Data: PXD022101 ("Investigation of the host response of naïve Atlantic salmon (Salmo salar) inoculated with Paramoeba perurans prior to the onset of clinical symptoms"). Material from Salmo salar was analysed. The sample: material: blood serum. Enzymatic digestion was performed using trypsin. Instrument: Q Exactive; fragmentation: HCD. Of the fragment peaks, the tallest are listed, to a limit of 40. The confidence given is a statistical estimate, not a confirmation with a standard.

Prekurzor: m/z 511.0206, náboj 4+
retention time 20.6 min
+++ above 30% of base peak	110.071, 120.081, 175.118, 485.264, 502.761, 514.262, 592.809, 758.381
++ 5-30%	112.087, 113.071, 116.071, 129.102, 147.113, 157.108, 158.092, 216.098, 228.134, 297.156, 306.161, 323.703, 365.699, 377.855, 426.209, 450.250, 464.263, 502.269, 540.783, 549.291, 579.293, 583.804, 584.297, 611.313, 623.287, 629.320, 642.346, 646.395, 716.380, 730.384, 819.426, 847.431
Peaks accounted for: {"175.118": "y1", "646.395": "y5", "323.703": "y5²⁺", "485.264": "y8²⁺", "549.291": "y9²⁺", "592.809": "y10²⁺", "642.346": "y11²⁺", "514.262": "b4", "611.313": "b5", "306.161": "b5²⁺", "758.381": "b6", "157.108": "y1-H2O", "158.092": "y1-NH3", "540.783": "y9-NH3²⁺", "583.804": "y10-H2O²⁺", "584.297": "y10-NH3²⁺", "297.156": "b5-H2O²⁺", "730.384": "a6", "216.098": "SQ internal", "110.071": "imm H", "112.087": "imm R-NH3", "120.081": "imm F"}
Candidate sequences:
* ERVEPFVSQAHDTTIRR - 0.99
Monoisotopic mass: 2040.0501 Da
Error: +1.6 ppm
Cleavages seen: 8 of 16
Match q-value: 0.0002
Protein: Apolipoprotein Eb (apoeb, A0A1S3N6Y0)
Position in protein: 184-200
Stretches of unproven order: E1-E4, A10-D12, T13-R16